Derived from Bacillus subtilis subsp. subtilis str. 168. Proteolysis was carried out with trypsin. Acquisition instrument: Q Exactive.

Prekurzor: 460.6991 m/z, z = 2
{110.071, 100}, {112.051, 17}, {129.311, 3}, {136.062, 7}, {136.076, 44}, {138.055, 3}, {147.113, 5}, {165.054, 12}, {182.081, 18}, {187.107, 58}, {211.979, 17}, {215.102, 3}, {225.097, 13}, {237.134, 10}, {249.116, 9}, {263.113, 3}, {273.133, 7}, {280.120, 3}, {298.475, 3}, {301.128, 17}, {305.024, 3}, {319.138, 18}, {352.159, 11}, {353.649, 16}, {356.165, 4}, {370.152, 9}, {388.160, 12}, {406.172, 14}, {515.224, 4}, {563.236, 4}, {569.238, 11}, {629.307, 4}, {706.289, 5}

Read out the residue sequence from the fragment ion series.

The precursor at m/z 460.6991 with charge 2+ has a neutral mass of 919.384 Da.

y ions: C-terminus first, starting mass water plus a proton (19.018):
y1 182.081: +163.063 = Y
y2 319.138: +137.057 = H
y3 406.172: +87.034 = S
y4 569.238: +163.066 = Y
y5 706.289: +137.051 = H
Between the last y ion and the whole peptide (MH+): 214.10 = a gap consistent with D + V

Stepping through the b ions from the N-terminus, beginning from a proton (1.007):
b2 215.102: +214.095 = a gap consistent with D + V
b3 352.159: +137.057 = H
b4 515.224: +163.065 = Y
From the last b ion to the whole peptide (MH+, less water): 387.16 = residues left unassigned

These steps get as far as [214.095]HYSHY, leaving the gaps open.

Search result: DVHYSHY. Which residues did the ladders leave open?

DV accounts for the 214.095 gap (calc. 214.095).
The whole peptide comes to 919.382 Da, against 919.384 measured.

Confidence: 0.98
Peaks accounted for:
  182.08 y1 +Y
  319.14 y2 +H
  406.17 y3 +S
  569.24 y4 +Y
  706.29 y5 +H
  353.65 y5^2
  215.10 b2 +DV
  352.16 b3 +H
  515.22 b4 +Y
  301.13 y2-H2O
  388.16 y3-H2O
  187.11 a2
  225.10 SH internal
  237.13 VH internal
  110.07 imm(H)
  136.08 imm(Y)